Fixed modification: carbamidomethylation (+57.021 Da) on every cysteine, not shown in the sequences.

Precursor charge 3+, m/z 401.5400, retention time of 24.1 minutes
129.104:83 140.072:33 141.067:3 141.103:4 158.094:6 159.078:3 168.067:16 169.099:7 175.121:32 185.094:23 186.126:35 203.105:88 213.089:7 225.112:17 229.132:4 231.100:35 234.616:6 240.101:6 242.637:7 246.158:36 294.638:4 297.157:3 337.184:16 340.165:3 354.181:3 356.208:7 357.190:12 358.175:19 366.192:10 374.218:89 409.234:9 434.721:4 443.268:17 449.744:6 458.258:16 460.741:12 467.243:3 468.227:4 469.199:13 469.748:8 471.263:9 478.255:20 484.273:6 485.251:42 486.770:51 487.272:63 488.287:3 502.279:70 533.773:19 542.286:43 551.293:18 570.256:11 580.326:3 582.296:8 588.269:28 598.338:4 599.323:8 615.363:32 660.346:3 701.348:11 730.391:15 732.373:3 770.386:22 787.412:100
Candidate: TEGKGDIQQAR (90%)
Mods: none; Elemental formula: C48H83N17O19; Protein match: BAG family molecular chaperone regulator 5 (BAG5, Q9UL15); Residues: 58-68; Measured neutral mass: 1201.598 Da
Ion assignments: 787.41: y_7 | 374.22: y_3 | 203.11: a_2 | 502.28: y_4 | 486.77: y_9^2 | 542.29: y_10-H2O^2 | 485.25: y_4-NH3 | 246.16: y_2 | 186.13: internal GK | 231.10: b_2 | 615.36: y_5 | 175.12: y_1 | 588.27: b_6 | 770.39: y_7-NH3 | 478.26: y_9-NH3^2 | 358.18: internal GKGD | 551.29: y_10^2 | 458.26: y_8^2 | 730.39: y_6 | 357.19: y_3-NH3 | 701.35: b_7 | 570.26: b_6-H2O | 213.09: b_2-H2O | 356.21: y_3-H2O | 449.74: y_8-NH3^2 | 158.09: y_1-NH3 | 598.34: y_5-NH3 | 294.64: b_6^2 | 229.13: y_2-NH3

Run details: The sample was obtained from Homo sapiens. How were the ions fragmented? By HCD.